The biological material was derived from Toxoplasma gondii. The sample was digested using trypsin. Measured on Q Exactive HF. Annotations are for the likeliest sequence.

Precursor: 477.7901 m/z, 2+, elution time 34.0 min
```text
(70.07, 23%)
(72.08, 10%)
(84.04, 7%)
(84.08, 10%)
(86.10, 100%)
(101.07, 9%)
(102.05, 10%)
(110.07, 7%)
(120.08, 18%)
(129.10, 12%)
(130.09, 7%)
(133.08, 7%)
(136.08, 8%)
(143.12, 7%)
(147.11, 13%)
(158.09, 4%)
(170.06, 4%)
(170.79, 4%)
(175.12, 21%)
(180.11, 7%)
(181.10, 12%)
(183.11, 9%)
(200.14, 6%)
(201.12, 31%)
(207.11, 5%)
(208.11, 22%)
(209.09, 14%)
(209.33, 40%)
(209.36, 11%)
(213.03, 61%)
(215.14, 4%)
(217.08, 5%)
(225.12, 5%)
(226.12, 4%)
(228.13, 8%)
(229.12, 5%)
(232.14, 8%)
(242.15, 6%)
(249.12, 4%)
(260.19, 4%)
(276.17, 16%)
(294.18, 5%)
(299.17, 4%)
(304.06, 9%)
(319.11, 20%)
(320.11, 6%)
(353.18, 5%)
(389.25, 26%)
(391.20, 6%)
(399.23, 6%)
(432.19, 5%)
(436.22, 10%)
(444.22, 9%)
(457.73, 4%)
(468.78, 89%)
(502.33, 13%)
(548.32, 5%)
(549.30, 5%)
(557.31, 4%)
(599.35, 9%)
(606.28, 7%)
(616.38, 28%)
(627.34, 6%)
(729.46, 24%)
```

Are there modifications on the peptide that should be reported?
No modification to report.

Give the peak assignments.
mz,ion
175.12,y1 +R
276.17,y2 +T
389.25,y3 +I
502.33,y4 +I
616.38,y5 +N
729.46,y6 +I
226.12,b2 +QP
158.09,y1-NH3
599.35,y5-NH3
208.11,b2-H2O
209.09,b2-NH3
436.22,b4-NH3
548.32,b5-H2O
549.30,b5-NH3
101.07,a1
468.78,p-H2O(2+)
200.14,internal-IN-CO
215.14,internal-IT
228.13,internal-IN
70.07,P immonium
84.04,Q-NH3 immonium
86.10,L/I immonium

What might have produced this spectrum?
QPINIITR
Est. probability: 99%

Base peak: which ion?
m/z 86.10 is L/I immonium: the immonium ion of leucine or isoleucine.

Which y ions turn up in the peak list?
y1, y2, y3, y4, y5 and y6.

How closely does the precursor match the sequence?
Theoretical m/z 477.7902; mass error -0.2 ppm.

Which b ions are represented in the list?
b2.